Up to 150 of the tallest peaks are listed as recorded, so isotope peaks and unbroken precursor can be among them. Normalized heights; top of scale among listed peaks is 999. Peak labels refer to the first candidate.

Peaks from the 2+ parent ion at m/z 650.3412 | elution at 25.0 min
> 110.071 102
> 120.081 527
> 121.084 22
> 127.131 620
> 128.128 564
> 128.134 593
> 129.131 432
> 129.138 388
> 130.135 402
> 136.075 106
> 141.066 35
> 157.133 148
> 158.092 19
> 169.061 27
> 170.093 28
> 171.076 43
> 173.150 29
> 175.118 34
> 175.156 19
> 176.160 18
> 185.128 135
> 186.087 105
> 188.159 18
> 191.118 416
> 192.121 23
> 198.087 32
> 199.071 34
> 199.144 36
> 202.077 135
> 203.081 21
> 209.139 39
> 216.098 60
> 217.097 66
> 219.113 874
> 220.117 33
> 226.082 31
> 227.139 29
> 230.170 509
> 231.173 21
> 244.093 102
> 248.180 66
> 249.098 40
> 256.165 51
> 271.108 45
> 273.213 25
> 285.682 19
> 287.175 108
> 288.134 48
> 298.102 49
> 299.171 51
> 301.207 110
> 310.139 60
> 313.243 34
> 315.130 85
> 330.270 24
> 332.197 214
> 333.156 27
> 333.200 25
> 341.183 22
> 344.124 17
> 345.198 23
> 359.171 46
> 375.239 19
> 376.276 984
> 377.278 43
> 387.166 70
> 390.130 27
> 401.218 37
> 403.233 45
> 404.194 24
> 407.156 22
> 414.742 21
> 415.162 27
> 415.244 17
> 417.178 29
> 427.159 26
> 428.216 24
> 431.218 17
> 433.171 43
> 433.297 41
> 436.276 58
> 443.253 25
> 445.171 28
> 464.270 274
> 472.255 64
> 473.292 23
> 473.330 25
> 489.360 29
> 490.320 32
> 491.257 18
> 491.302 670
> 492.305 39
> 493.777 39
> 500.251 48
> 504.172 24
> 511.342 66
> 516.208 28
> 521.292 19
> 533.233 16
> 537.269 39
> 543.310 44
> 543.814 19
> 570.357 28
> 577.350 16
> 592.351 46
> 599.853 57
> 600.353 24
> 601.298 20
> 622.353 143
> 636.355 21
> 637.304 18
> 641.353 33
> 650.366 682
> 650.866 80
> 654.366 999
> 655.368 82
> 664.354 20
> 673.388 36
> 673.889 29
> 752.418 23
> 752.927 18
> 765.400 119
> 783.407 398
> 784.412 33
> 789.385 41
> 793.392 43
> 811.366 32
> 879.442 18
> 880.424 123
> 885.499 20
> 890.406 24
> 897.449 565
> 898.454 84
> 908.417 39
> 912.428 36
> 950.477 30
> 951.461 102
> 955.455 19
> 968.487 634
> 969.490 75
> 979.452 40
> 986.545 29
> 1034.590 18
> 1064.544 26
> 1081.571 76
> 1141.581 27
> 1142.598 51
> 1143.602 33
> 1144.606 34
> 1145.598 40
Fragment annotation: 120.081 is imm F, 121.084 is imm F 13C, 127.131 is reporter ion, 128.128 is reporter ion, 128.134 is reporter ion, 129.131 is reporter ion, 129.138 is reporter ion, 130.135 is reporter ion, 136.075 is imm Y, 157.133 is int(AI-CO), 158.092 is int(AN-CO), 185.128 is int(AI), 186.087 is int(AN), 191.118 is a2, 192.121 is a2 13C, 216.098 is int(NE-CO), 219.113 is b2, 220.117 is b2 13C, 226.082 is int(NE-H2O), 230.170 is whole tag, 231.173 is whole tag 13C, 244.093 is int(NE), 256.165 is int(AIA), 299.171 is int(IAN), 315.130 is int(ANE), 332.197 is b3, 333.200 is b3 13C, 375.239 is a4, 376.276 is y1, 377.278 is y1 13C, 403.233 is b4, 407.156 is int(NEY), 428.216 is int(IANE), 473.292 is y2-H2O, 491.302 is y2, 492.305 is y2 13C, 500.251 is b5-NH3, 636.355 is y3-H2O, 654.366 is y3, 655.368 is y3 13C, 765.400 is y4-H2O, 783.407 is y4, 784.412 is y4 13C, 879.442 is y5-H2O, 880.424 is y5-NH3, 897.449 is y5, 898.454 is y5 13C, 950.477 is y6-H2O, 951.461 is y6-NH3, 968.487 is y6, 969.490 is y6 13C, 1064.544 is y7-NH3, 1081.571 is y7
Match: FAIANEYDK(+229.16) - 99%
Monoisotopic mass: 1298.6710 Da | Bonds covered: 7 of 8 | Neutral mass: 1298.668 Da

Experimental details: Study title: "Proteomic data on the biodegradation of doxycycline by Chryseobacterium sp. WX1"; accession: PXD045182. Sample source (organism): Chryseobacterium sp. P567. Cells lysed in 8 M urea/1% SDS with sonication, BCA quantified, reduced, alkylated, digested; peptides TMT-labelled, pooled, fractionated by high-pH C18 UPLC; fractions analysed on Orbitrap Exploris 480. Peptides were produced with trypsin as the protease. Acquisition: HCD on Orbitrap Exploris 480.